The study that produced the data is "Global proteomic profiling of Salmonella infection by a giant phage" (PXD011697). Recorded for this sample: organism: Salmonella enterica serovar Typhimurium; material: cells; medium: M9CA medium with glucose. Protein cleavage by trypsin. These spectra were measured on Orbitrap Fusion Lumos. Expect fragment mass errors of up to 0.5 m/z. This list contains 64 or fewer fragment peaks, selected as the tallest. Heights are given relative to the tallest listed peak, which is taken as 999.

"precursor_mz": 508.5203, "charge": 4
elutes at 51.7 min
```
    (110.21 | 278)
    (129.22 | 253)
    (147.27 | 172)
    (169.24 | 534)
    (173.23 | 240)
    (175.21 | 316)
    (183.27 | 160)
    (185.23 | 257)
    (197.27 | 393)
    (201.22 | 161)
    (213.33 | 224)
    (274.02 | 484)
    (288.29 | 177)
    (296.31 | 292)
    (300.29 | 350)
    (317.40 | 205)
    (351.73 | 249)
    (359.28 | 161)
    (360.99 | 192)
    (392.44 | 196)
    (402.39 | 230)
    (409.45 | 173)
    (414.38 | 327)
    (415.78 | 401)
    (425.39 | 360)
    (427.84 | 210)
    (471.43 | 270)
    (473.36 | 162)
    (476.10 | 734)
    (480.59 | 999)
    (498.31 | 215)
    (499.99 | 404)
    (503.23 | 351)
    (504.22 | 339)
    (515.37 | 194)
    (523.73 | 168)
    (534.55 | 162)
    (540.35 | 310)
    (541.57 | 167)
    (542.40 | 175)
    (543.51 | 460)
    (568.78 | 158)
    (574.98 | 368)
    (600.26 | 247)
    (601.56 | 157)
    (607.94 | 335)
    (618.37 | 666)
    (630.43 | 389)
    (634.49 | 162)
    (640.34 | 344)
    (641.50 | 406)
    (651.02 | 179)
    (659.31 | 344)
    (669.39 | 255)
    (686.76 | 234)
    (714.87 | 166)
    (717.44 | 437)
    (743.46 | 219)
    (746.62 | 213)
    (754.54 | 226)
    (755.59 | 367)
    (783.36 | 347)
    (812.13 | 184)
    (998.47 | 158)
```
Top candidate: IPVVIHSSLSGSANEDHIR
Estimated confidence: firm
Other contenders: none close
PTMs: none; Mass error: -1.2 ppm; Share of listed intensity explained: 38%; Precursor neutral mass: 2030.052 Da
Ion assignments:
```
    (110.21 | 278) "immonium H"
    (129.22 | 253) "unknown"
    (147.27 | 172) "unknown"
    (169.24 | 534) "unknown"
    (173.23 | 240) "unknown"
    (175.21 | 316) "y1"
    (183.27 | 160) "a2"
    (185.23 | 257) "unknown"
    (197.27 | 393) "unknown"
    (201.22 | 161) "unknown"
    (213.33 | 224) "y3++"
    (274.02 | 484) "unknown"
    (288.29 | 177) "y2"
    (296.31 | 292) "unknown"
    (300.29 | 350) "unknown"
    (317.40 | 205) "unknown"
    (351.73 | 249) "unknown"
    (359.28 | 161) "unknown"
    (360.99 | 192) "unknown"
    (392.44 | 196) "y6++"
    (402.39 | 230) "unknown"
    (409.45 | 173) "b4"
    (414.38 | 327) "unknown"
    (415.78 | 401) "unknown"
    (425.39 | 360) "y3"
    (427.84 | 210) "y7++"
    (471.43 | 270) "y8++"
    (473.36 | 162) "unknown"
    (476.10 | 734) "unknown"
    (480.59 | 999) "unknown"
    (498.31 | 215) "unknown"
    (499.99 | 404) "y9++"
    (503.23 | 351) "unknown"
    (504.22 | 339) "unknown"
    (515.37 | 194) "unknown"
    (523.73 | 168) "unknown"
    (534.55 | 162) "unknown"
    (540.35 | 310) "y4"
    (541.57 | 167) "unknown"
    (542.40 | 175) "unknown"
    (543.51 | 460) "y10++"
    (568.78 | 158) "unknown"
    (574.98 | 368) "y16+++"
    (600.26 | 247) "y11++"
    (601.56 | 157) "unknown"
    (607.94 | 335) "y17+++"
    (618.37 | 666) "unknown"
    (630.43 | 389) "unknown"
    (634.49 | 162) "unknown"
    (640.34 | 344) "y18+++"
    (641.50 | 406) "b6-H2O"
    (651.02 | 179) "unknown"
    (659.31 | 344) "b6"
    (669.39 | 255) "y5"
    (686.76 | 234) "y13++"
    (714.87 | 166) "unknown"
    (717.44 | 437) "unknown"
    (743.46 | 219) "unknown"
    (746.62 | 213) "unknown"
    (754.54 | 226) "unknown"
    (755.59 | 367) "y14++"
    (783.36 | 347) "y6"
    (812.13 | 184) "y15++"
    (998.47 | 158) "y9"
```